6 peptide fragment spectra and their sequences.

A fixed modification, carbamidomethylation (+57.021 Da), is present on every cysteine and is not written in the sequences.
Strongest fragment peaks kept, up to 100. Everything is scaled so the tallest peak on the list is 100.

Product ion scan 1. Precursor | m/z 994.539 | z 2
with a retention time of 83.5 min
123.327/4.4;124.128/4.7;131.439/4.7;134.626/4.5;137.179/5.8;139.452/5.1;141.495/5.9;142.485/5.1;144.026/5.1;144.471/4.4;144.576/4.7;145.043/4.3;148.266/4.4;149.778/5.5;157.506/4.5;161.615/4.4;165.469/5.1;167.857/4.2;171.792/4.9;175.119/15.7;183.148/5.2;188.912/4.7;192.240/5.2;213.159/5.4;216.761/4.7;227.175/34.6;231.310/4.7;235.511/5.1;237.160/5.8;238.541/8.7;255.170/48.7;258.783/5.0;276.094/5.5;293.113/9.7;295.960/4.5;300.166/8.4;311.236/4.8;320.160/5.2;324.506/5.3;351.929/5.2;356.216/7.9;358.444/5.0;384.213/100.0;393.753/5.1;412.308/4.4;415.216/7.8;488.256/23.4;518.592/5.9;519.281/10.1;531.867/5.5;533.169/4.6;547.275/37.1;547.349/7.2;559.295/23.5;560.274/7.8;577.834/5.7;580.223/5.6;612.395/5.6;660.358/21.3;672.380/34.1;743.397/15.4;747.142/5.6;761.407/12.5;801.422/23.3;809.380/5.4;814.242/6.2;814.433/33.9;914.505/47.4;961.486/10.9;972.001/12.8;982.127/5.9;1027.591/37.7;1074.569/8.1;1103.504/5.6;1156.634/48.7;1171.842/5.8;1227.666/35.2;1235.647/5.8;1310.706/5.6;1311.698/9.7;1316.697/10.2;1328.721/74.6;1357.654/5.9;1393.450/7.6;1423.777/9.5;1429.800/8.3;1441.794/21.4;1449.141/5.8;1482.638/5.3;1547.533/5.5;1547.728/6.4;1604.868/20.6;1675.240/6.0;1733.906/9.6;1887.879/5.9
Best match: [Acetyl]-VLEYLTAEILELAGNAAR
Certainty: 99%
Ions assigned:
m/z 175.119: y1
m/z 227.175: a2
m/z 237.160: b2-18
m/z 255.170: b2
m/z 293.113: int. EY
m/z 300.166: y3-17
m/z 356.216: a3
m/z 384.213: b3
m/z 415.216: int. LTAE
m/z 488.256: y5
m/z 519.281: a4
m/z 547.275: b4
m/z 559.295: y6
m/z 660.358: b5
m/z 672.380: y7
m/z 743.397: b6-18
m/z 761.407: b6
m/z 801.422: y8
m/z 814.433: b7-18
m/z 914.505: y9
m/z 961.486: b8
m/z 1027.591: y10
m/z 1074.569: b9
m/z 1156.634: y11
m/z 1227.666: y12
m/z 1310.706: y13-18
m/z 1311.698: y13-17
m/z 1316.697: b11
m/z 1328.721: y13
m/z 1423.777: y14-18
m/z 1441.794: y14
m/z 1604.868: y15
m/z 1733.906: y16

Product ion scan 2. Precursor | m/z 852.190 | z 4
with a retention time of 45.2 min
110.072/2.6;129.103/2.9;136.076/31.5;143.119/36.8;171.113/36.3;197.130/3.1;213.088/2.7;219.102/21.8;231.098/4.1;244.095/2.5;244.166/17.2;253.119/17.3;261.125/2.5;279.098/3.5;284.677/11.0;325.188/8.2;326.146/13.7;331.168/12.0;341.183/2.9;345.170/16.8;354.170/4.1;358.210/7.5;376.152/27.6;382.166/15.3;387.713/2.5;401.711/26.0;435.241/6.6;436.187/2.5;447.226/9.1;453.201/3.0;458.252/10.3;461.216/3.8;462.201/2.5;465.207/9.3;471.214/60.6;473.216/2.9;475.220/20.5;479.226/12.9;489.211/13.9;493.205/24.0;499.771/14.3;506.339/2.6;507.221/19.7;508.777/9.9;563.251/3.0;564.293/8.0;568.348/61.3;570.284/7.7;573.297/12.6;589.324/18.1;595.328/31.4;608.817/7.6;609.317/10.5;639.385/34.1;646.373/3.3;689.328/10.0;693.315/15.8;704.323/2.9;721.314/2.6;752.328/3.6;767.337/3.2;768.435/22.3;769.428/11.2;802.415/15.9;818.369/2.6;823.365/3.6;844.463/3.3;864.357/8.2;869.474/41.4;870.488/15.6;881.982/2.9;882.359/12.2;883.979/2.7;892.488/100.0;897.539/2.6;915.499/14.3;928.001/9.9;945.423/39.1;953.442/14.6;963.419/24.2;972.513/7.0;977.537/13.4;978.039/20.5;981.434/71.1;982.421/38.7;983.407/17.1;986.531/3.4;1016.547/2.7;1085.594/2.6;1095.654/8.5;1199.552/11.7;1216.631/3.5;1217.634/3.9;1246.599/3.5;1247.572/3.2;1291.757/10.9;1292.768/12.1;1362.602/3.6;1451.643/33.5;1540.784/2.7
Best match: [Acetyl]-WYHTFYNELRVAPDEHPILLTEAPLNPK
Certainty: 90%
Protein: Beta-actin-like protein 2 (ACTBL2, Q562R1)
Position in protein: 87-114
Protein's organism: Homo sapiens
Ions assigned:
m/z 110.072: immonium H
m/z 129.103: y1-18
m/z 136.076: immonium Y
m/z 244.166: y2
m/z 284.677: y5^2+
m/z 325.188: int. PLN
m/z 341.183: y3-17
m/z 358.210: y3
m/z 435.241: y8^2+
m/z 568.348: y5
m/z 595.328: y16^3+
m/z 639.385: y6
m/z 689.328: int. PDEHPI
m/z 768.435: y7
m/z 869.474: y8
m/z 883.979: y16-17^2+
m/z 892.488: y16^2+
m/z 928.001: y17^2+
m/z 977.537: y18^2+
m/z 978.039: y18^2+ 13C
m/z 1095.654: y10

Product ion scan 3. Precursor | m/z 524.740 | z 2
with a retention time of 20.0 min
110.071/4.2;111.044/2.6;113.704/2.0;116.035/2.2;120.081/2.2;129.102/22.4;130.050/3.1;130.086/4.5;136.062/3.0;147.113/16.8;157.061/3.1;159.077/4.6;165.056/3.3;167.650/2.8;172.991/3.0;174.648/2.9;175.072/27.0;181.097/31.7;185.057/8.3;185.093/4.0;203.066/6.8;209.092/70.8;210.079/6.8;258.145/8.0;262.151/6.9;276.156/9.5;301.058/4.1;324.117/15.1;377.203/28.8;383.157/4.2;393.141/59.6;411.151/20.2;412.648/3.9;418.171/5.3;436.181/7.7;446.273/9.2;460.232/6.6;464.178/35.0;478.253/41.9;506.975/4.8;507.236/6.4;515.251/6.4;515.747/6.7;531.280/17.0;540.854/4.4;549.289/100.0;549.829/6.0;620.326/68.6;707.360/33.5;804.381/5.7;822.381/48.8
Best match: Q[Deamidated]PDSAATTEK
Certainty: 90%
Protein: Partner of Y14 and mago (PYM1, Q9BRP8)
Position in protein: 141-150
Protein's organism: Homo sapiens
Ions assigned:
m/z 129.102: y1-18
m/z 130.086: y1-17
m/z 147.113: y1
m/z 159.077: int. SA
m/z 175.072: int. DS-28
m/z 185.057: int. DS-18
m/z 203.066: int. DS
m/z 209.092: b2-18
m/z 210.079: b2-17
m/z 258.145: y2-18
m/z 276.156: y2
m/z 324.117: b3-18
m/z 377.203: y3
m/z 411.151: b4-18
m/z 478.253: y4
m/z 531.280: y5-18
m/z 549.289: y5
m/z 620.326: y6
m/z 707.360: y7
m/z 804.381: y8-18
m/z 822.381: y8

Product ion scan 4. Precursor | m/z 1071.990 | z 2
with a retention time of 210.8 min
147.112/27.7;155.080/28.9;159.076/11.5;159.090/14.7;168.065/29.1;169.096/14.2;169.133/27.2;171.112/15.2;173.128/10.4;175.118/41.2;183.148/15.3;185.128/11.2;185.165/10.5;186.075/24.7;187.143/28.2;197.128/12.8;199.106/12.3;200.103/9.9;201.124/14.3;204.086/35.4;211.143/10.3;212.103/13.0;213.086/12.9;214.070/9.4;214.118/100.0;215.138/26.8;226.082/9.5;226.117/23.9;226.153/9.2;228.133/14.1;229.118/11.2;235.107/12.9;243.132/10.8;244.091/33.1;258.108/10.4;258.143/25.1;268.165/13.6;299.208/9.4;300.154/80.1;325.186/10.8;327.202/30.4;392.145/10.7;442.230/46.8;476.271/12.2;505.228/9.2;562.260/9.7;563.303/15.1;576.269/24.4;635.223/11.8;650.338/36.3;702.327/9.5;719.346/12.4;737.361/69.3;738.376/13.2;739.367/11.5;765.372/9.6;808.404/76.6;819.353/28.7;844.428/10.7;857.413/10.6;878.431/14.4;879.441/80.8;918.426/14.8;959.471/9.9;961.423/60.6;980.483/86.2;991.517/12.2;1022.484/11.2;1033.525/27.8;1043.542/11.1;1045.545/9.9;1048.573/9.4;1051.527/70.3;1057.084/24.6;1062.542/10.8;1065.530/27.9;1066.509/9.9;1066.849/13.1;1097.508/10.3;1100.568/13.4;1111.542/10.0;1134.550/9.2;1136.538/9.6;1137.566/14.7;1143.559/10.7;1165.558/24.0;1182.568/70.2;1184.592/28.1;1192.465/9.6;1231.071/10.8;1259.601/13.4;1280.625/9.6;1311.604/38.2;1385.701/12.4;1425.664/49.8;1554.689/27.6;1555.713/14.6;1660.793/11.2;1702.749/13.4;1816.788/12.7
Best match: [Carbamyl]-VALDFENEMATAASSSSLEK
Certainty: 90%
Ions assigned:
m/z 147.112: y1
m/z 159.076: int. AS
m/z 173.128: int. SL-28
m/z 185.128: int. AL
m/z 201.124: int. SL
m/z 214.118: b2
m/z 215.138: int. LE-28
m/z 226.082: int. EN-18
m/z 229.118: int. LD
m/z 243.132: int. LE
m/z 244.091: int. EN
m/z 258.143: y2-18
m/z 299.208: a3
m/z 300.154: int. ALD
m/z 327.202: b3
m/z 392.145: int. DFE
m/z 442.230: b4
m/z 476.271: y4
m/z 505.228: int. LDFE
m/z 563.303: y5
m/z 650.338: y6
m/z 719.346: y7-18
m/z 737.361: y7
m/z 808.404: y8
m/z 879.441: y9
m/z 961.423: b8
m/z 980.483: y10
m/z 1033.525: y11-18
m/z 1051.527: y11
m/z 1182.568: y12
m/z 1311.604: y13
m/z 1425.664: y14
m/z 1554.689: y15
m/z 1816.788: y17

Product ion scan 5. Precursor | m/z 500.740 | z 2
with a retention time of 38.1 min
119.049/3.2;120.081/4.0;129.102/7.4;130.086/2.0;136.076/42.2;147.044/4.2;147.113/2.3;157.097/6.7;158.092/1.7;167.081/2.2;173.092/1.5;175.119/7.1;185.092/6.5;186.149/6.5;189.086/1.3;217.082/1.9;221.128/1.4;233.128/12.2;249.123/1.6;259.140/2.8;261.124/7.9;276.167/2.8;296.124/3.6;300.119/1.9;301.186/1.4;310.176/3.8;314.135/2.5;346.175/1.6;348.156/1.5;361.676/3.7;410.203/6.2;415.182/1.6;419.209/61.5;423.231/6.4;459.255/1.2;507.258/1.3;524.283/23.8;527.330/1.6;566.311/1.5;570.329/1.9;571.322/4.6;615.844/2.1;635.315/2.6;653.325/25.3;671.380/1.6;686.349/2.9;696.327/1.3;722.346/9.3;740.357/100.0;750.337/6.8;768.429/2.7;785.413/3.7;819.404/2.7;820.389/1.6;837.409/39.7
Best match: YPSETFTR
Certainty: 99%
Protein: Mitotic spindle assembly checkpoint protein MAD2A (MAD2L1, Q13257)
Position in protein: 38-45
Protein's organism: Homo sapiens
Ions assigned:
m/z 120.081: immonium F
m/z 136.076: immonium Y
m/z 157.097: int. PS-28
m/z 158.092: y1-17
m/z 167.081: int. PS-18
m/z 175.119: y1
m/z 185.092: int. PS
m/z 189.086: int. SE-28
m/z 217.082: int. SE
m/z 221.128: int. TF-28
m/z 233.128: a2
m/z 249.123: int. TF
m/z 259.140: y2-17
m/z 261.124: b2
m/z 276.167: y2
m/z 296.124: int. PSE-18
m/z 314.135: int. PSE
m/z 348.156: b3
m/z 361.676: y6-18^2+
m/z 410.203: y7-18^2+
m/z 415.182: int. PSET
m/z 419.209: y7^2+
m/z 423.231: y3
m/z 507.258: y4-17
m/z 524.283: y4
m/z 635.315: y5-18
m/z 653.325: y5
m/z 722.346: y6-18
m/z 740.357: y6
m/z 819.404: y7-18
m/z 820.389: y7-17
m/z 837.409: y7

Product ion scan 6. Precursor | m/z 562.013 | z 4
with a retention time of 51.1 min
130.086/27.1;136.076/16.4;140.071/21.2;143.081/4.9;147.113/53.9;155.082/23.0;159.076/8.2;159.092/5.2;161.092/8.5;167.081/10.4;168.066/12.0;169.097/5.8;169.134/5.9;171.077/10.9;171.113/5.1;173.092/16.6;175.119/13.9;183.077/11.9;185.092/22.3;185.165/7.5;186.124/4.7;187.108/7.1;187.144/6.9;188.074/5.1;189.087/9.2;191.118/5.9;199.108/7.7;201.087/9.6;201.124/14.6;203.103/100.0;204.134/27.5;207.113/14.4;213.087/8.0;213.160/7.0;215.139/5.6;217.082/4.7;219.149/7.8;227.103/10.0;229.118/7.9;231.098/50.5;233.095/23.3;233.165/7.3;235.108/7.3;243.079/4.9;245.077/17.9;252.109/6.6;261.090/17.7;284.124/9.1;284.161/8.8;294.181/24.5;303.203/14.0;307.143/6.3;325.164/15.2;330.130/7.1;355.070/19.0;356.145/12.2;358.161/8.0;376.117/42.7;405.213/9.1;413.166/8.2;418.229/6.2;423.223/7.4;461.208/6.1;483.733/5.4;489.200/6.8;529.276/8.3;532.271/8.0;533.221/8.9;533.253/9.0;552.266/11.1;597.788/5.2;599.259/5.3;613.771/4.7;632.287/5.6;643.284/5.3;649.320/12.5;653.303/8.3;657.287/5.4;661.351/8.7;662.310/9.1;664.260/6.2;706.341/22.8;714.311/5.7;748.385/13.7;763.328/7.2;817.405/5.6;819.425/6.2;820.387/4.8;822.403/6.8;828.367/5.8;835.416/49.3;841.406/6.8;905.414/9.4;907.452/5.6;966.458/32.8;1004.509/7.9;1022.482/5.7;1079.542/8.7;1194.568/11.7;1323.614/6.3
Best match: KQ[Deamidated]FRTEMEDLMSSKDDVGK
Certainty: 85%
Protein: Myosin-9 (MYH9, P35579)
Position in protein: 1500-1518
Protein's organism: Homo sapiens
Ions assigned:
m/z 130.086: y1-17
m/z 147.113: y1
m/z 186.124: y2-18
m/z 187.108: y2-17
m/z 204.134: y2
m/z 303.203: y3
m/z 330.130: int. DDV
m/z 358.161: int. EDL
m/z 376.117: int. MED
m/z 405.213: b3
m/z 418.229: y4
m/z 483.733: y9^2+
m/z 489.200: int. MEDL
m/z 533.253: y5
m/z 597.788: y11^2+
m/z 653.303: y12-18^2+
m/z 661.351: y6
m/z 662.310: y12^2+
m/z 748.385: y7
m/z 817.405: y8-18
m/z 835.416: y8
m/z 905.414: b7-17
m/z 966.458: y9
m/z 1079.542: y10
m/z 1194.568: y11
m/z 1323.614: y12

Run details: The biological source of the sample is Homo sapiens. The peptide ions were fragmented by HCD.